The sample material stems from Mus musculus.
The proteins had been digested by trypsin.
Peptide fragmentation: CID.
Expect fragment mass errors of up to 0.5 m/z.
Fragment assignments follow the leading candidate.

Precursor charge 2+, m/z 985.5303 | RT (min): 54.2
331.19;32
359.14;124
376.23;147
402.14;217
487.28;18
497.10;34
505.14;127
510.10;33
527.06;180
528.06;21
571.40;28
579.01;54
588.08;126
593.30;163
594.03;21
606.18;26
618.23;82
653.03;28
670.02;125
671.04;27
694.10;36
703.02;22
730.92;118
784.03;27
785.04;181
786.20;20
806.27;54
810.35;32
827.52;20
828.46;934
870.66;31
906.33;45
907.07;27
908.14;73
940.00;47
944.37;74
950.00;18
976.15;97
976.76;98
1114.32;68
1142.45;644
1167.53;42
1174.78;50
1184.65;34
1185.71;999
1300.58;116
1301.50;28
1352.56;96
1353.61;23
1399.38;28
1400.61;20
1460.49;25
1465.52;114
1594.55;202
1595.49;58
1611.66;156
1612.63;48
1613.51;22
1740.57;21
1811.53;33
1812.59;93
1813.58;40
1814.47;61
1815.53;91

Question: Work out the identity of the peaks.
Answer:
a1: 331.19
b1: 359.14
y1: 376.23
y2-H2O: 487.28
y2: 505.14
b2: 510.10
y6++: 593.30
y3: 618.23
b3-NH3: 653.03
b3: 670.02
b3 13C: 671.04
y8++: 730.92
b4: 785.04
b4 13C: 786.20
y9++: 806.27
y5-H2O: 810.35
y5: 828.46
precursor-H2O++: 976.15
a5: 1114.32
b5: 1142.45
y6-H2O: 1167.53
y6: 1185.71
y7: 1300.58
y7 13C: 1301.50
b7: 1352.56
b7 13C: 1353.61
y8: 1460.49
b8: 1465.52
b9: 1594.55
b9 13C: 1595.49
y9: 1611.66
y9 13C: 1612.63

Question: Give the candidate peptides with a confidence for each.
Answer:
1. [+229.1629]-EC[+47.9847]C[+57.0215]DK[+229.1629]PLLEK[+229.1629] [90%]

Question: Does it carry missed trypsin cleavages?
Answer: There are none.

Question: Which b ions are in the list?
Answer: b1, b2, b3, b4, b5, b7, b8 and b9.

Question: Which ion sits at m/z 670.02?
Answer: m/z 670.02, ion b3, the first 3 residues (ECC), charge 1+.